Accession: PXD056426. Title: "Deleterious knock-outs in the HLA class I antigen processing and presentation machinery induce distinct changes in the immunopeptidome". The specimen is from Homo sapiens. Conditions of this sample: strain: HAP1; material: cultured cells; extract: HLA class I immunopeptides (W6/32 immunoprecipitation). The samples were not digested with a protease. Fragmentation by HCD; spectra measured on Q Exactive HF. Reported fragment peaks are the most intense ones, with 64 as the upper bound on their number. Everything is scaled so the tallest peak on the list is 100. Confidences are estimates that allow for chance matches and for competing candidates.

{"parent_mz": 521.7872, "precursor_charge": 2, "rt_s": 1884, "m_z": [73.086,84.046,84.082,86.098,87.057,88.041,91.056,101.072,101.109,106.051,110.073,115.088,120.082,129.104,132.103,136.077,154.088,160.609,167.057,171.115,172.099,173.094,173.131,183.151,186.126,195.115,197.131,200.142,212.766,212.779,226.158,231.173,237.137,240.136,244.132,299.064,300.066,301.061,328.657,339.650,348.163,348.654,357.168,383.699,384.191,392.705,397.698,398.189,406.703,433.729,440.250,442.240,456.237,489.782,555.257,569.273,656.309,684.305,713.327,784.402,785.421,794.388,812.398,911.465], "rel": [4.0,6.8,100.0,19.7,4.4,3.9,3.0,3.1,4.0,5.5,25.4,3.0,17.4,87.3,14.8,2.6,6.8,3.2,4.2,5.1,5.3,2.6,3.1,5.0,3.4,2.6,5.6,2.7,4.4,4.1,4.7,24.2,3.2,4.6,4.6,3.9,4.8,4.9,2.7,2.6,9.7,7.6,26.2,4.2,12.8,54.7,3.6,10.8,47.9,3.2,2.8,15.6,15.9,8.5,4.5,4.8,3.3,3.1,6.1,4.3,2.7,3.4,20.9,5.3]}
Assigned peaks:
132.103  y1 +L
231.173  y2 +V
785.421  y8
569.273  b5
656.309  b6 +S
328.657  b6++
713.327  b7 +G
357.168  b7++
812.398  b8 +V
406.703  b8++
911.465  b9 +V
456.237  b9++
240.136  b2-H2O
348.163  b7-H2O++
348.654  b7-NH3++
794.388  b8-H2O
397.698  b8-H2O++
398.189  b8-NH3++
101.109  a1
784.402  a8
244.132  internal SGV
84.046  E-H2O immonium
84.082  K-NH3 immonium
86.098  L/I immonium
110.073  H immonium
Interpretation: KESSHSGVVL [very strong, 99%]
Modifications: none | Chemical formula: C44H75N13O16 | Calculated monoisotopic mass: 1041.5455 Da | Explained intensity: 54% | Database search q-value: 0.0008 | Organism: Homo sapiens | Residues the ladder does not order: K1-E2, S3-H5